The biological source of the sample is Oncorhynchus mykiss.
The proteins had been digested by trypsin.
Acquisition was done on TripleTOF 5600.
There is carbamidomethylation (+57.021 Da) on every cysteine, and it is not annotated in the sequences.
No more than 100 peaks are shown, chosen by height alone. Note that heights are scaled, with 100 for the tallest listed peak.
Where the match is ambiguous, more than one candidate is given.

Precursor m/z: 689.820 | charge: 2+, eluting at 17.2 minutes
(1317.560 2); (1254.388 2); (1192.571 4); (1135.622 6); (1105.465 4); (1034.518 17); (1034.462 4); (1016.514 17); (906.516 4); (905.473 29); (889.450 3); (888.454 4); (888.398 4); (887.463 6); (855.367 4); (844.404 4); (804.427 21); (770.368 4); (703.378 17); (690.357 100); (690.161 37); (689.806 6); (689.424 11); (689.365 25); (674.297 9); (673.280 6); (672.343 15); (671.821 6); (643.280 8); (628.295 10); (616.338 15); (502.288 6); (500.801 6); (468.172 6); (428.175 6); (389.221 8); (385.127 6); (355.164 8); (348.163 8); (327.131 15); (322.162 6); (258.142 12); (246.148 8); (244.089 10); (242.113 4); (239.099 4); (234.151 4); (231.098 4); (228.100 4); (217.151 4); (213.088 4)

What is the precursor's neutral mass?
Applying (m/z − 1.00728) × 2 yields 1377.625 Da.

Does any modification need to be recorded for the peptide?
No reportable modification.

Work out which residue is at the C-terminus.
Lysine, written K.

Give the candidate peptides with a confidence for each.
1) ADGTETTSNLNQK: 0.90

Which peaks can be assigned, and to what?
389.221 (y3) | 616.338 (y5) | 703.378 (y6) | 804.427 (y7) | 905.473 (y8) | 1034.518 (y9) | 1192.571 (y11) | 244.089 (b3) | 258.142 (y2-NH3) | 887.463 (y8-H2O) | 888.454 (y8-NH3) | 1016.514 (y9-H2O) | 327.131 (b4-H2O) | 213.088 (int. TE-H2O) | 231.098 (int. TE) | 889.450 (y8-NH3 iso1)

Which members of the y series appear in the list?
y3, y5, y6, y7, y8, y9 and y11.